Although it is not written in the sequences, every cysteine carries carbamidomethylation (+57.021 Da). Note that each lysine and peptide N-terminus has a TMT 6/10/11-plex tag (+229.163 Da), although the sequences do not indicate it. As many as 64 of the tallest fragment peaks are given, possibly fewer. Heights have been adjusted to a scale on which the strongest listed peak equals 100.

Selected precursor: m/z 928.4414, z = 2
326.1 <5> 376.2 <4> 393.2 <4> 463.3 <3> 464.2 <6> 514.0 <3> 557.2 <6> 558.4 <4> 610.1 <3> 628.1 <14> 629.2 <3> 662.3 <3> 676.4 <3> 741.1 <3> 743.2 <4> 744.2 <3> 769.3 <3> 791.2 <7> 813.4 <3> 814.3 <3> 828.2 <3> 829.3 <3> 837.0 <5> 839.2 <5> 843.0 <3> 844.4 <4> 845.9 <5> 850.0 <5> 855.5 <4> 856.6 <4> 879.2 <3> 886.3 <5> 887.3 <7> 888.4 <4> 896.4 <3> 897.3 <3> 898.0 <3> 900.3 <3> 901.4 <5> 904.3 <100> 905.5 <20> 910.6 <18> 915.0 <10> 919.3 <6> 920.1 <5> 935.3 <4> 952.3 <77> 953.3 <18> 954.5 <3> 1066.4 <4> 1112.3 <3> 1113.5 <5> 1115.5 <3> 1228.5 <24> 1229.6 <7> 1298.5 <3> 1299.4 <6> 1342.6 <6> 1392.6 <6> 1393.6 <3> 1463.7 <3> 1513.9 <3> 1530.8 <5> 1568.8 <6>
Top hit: YAPDDIPNINSTCF [99%]
Chemical formula: C79[13C]4H123N18[15N]O27S; Mass error: +1.2 ppm; Matched intensity: 65%; Bonds covered: 9 of 13; Protein match: Afadin (AFDN, P55196); Residues: 858-871; Measured neutral mass: 1854.868 Da; Residues whose order the peaks leave open: P3-D4, P7-N8, S11-T12, C13-F14
Peak assignments: y2 = 326.1 | b1 = 393.2 | b2 = 464.2 | y4 = 514.0 | y5-H2O = 610.1 | y5 = 628.1 | y5 M+1 = 629.2 | b4 = 676.4 | y6 = 741.1 | b5 = 791.2 | b6-H2O = 886.3 | b6 = 904.3 | b6 M+1 = 905.5 | y8-NH3 = 935.3 | y8 = 952.3 | y8 M+1 = 953.3 | b8 = 1115.5 | b9 = 1228.5 | b9 M+1 = 1229.6 | b10 = 1342.6 | y12 = 1392.6 | y12 M+1 = 1393.6 | y13 = 1463.7 | b12 = 1530.8

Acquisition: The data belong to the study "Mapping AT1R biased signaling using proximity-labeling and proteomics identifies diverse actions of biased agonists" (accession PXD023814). The biological material was derived from Homo sapiens. Sample conditions: material: cells (streptavidin-enriched proximity-labeled proteins); genotype: doxycycline-inducible AT1R-APEX overexpression; extract: biotin-streptavidin enrichment; method: TMT multiplexed labeling, Orbitrap. Protease for the digest: trypsin. How were the ions fragmented? By CID. Fragments were measured at unit resolution, so match them within 0.5 m/z.